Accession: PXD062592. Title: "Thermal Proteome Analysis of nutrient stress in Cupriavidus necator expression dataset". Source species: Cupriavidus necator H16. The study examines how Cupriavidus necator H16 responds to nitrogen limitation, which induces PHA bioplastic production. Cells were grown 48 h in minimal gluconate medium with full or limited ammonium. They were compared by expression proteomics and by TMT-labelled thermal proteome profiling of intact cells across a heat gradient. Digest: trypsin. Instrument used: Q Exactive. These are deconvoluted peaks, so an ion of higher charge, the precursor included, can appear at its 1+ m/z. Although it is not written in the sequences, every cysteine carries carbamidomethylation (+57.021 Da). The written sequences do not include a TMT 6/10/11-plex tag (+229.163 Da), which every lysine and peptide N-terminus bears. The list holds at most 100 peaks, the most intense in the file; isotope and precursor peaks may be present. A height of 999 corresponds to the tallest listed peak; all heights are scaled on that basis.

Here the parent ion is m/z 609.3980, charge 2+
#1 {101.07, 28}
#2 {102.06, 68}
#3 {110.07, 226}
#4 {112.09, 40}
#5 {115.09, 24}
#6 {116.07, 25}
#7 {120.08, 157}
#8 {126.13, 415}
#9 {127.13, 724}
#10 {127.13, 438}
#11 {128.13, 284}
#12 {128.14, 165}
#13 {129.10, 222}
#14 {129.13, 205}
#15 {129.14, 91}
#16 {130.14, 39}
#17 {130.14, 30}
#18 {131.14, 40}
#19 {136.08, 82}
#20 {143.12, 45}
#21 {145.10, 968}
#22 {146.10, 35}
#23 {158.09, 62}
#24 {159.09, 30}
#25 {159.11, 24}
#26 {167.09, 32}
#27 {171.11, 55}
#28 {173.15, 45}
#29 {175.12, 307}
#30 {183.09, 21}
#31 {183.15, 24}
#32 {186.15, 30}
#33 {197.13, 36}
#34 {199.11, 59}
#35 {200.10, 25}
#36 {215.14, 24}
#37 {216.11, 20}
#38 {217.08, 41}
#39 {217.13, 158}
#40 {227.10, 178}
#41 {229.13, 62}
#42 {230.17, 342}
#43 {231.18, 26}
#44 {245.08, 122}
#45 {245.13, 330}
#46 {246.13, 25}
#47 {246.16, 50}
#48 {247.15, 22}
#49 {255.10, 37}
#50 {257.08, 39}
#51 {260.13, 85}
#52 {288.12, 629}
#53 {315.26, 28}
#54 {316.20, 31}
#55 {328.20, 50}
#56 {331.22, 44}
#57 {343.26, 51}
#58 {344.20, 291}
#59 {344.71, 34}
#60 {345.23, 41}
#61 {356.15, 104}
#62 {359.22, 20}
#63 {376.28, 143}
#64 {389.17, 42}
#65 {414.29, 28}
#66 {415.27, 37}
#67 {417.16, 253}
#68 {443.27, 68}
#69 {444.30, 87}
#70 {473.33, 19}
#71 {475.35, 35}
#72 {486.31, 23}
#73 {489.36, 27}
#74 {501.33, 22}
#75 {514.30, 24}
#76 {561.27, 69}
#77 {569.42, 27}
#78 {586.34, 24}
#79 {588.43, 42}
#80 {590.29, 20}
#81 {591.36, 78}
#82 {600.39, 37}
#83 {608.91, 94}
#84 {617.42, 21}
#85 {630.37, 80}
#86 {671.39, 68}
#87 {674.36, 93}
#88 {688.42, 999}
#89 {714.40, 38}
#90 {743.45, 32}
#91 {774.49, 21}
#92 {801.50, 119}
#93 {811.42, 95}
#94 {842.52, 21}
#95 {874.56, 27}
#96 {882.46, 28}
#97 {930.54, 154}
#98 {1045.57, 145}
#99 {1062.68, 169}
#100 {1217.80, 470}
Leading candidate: TLADIVK [90%]
Elemental formula: C50[13C]8H102N10[15N]2O15 | Calculated monoisotopic mass: 1216.7797 Da | Precursor mass error: +1.5 ppm
Fragment annotation:
126.13 → reporter
127.13 → reporter
127.13 → reporter
128.13 → reporter
128.14 → reporter
129.13 → reporter
129.14 → reporter
130.14 → reporter
130.14 → reporter
131.14 → reporter
230.17 → whole tag
231.18 → whole tag iso1
331.22 → b1
376.28 → y1
475.35 → y2
588.43 → y3
600.39 → prec-H2O 2+
630.37 → b4
743.45 → b5
774.49 → y5
842.52 → b6
1217.80 → prec